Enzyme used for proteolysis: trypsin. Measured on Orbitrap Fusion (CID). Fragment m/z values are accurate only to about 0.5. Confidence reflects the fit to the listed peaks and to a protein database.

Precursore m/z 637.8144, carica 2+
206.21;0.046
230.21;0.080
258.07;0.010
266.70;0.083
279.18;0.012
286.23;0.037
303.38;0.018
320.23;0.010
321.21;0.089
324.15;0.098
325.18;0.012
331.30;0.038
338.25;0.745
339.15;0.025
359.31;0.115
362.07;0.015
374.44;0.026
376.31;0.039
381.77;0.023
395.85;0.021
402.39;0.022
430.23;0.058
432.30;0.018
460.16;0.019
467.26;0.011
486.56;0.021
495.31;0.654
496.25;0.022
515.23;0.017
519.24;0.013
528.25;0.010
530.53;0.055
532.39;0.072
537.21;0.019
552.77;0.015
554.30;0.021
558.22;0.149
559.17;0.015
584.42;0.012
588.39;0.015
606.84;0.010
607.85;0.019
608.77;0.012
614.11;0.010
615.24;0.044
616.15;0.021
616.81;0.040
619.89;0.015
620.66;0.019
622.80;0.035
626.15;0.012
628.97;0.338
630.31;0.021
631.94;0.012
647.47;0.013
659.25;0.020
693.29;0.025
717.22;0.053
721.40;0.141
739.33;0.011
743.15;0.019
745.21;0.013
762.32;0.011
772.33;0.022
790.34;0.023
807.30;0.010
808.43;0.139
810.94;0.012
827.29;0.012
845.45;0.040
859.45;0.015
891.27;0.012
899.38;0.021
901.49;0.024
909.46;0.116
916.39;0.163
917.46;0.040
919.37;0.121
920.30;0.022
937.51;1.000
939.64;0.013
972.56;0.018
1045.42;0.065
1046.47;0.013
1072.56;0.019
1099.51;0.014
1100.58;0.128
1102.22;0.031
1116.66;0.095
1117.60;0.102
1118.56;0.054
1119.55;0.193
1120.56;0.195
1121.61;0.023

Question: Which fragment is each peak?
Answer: y2 (338.25), y4 (554.30), y6 (845.45), y7 (916.39), b2 (430.23), b3 (558.22), b4 (721.40), b5 (808.43), b6 (937.51), b7 (1100.58), y2-NH3 (321.21), y7-NH3 (899.38), b5-H2O (790.34), b6-H2O (919.37), a1 (331.30), a2 (402.39), a6 (909.46), b1 or y5²⁺ (359.31), precursor-H2O²⁺ (628.97), b3 isotope (559.17), y7 isotope (917.46), b6-H2O isotope (920.30)

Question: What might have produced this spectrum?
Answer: (tmt)-EAQYSEYR (prob. 99%)

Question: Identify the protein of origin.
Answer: Nuclear export mediator factor NEMF (PAPYR_11165, A0ABQ8U9C9), residues 444 to 451.